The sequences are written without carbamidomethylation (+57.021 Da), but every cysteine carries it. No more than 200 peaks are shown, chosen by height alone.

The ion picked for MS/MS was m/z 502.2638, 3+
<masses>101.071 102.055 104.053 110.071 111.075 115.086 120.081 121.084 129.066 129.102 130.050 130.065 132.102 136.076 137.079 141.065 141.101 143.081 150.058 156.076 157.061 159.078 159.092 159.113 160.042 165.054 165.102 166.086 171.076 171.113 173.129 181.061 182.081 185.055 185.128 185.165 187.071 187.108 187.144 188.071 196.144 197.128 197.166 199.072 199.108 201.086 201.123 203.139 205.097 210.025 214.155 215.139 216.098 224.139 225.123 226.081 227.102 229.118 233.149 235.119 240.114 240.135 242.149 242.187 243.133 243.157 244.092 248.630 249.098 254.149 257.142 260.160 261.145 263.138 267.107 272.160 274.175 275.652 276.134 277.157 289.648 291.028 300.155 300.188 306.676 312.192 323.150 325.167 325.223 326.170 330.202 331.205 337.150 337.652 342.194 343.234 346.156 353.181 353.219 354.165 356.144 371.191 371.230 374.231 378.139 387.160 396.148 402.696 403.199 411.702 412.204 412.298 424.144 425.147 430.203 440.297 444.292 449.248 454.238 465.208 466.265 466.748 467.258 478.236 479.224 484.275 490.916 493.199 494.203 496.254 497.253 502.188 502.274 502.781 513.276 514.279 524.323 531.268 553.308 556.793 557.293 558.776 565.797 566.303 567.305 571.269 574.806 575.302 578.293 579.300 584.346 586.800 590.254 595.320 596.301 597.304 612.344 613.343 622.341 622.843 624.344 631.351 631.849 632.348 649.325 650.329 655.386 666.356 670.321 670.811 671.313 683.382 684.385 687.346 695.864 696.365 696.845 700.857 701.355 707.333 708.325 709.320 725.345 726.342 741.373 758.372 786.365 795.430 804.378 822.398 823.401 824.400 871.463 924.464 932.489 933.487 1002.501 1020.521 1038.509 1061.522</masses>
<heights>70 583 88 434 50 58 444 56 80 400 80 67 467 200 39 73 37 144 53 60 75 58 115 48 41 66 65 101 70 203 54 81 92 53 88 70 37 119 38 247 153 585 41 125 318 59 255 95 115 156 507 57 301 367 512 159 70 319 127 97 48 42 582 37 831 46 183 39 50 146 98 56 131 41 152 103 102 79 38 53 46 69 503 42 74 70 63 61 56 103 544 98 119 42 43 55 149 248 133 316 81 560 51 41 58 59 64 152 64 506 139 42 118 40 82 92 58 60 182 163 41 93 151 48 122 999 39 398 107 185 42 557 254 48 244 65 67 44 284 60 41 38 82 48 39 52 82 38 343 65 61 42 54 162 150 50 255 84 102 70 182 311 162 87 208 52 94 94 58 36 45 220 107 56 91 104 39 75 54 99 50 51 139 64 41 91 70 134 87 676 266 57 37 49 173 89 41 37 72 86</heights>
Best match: NELRVAPEEHPTL
Certainty: secure
Chemical formula: C65H105N19O22; Calculated mass: 1503.7682 Da; Error: +0.9 ppm; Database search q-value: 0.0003; Precursor neutral mass: 1503.770 Da; Stretches of unproven order: none
What each peak is: Imm-E (102.055), Imm-H (110.071), Imm-H isotope (111.075), y1 (132.102), y2-18 (215.139), a2 (216.098), b2-18 (226.081), y2 (233.149), b2 (244.092), b4-17^2 (248.630), b4^2 (257.142), y5-18^2 (289.648), b5^2 (306.676), y3-18 (312.192), y3 (330.202), y3 isotope (331.205), b6^2 (342.194), internal PEE (356.144), internal EEH-18 (378.139), internal EEH (396.148), y7-18^2 (402.696), y7-18^2 isotope (403.199), y7^2 (411.702), y7^2 isotope (412.204), internal LRVA (440.297), y4-18 (449.248), internal EHPT (465.208), y4 (467.258), internal PEEH (493.199), internal PEEH isotope (494.203), parent-18^3 (496.254), b4 (513.276), b4 isotope (514.279), y10-18^2 (565.797), y10-18^2 isotope (566.303), y10^2 (574.806), y10^2 isotope (575.302), y5-18 (578.293), y5-18 isotope (579.300), a5 (584.346), internal PEEHP (590.254), b5-17 (595.320), y5 (596.301), y5 isotope (597.304), b5 (612.344), b5 isotope (613.343), y11-18^2 (622.341), y11-18^2 isotope (622.843), y11^2 (631.351), y11^2 isotope (631.849), y11^2 2nd isotope (632.348), a6 (655.386), b6-17 (666.356), b6 (683.382), b6 isotope (684.385), b12^2 (687.346), y12^2 (695.864), y12^2 isotope (696.365), y6-18 (707.333), y6 (725.345), y6 isotope (726.342), y7 (822.398), y7 isotope (823.401), y7 2nd isotope (824.400), b9 (1038.509)

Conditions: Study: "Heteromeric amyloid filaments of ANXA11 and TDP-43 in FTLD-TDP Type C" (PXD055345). This sample is of Homo sapiens origin. Sample conditions: material: prefrontal cortex, sarkosyl-insoluble filament extract; clinical group: FTLD-TDP type C; extract: sarkosyl-insoluble, chymotrypsin digest; fraction: 1. Proteins were proteolysed with chymotrypsin. Mass spectrometer Q Exactive Plus, fragmentation HCD.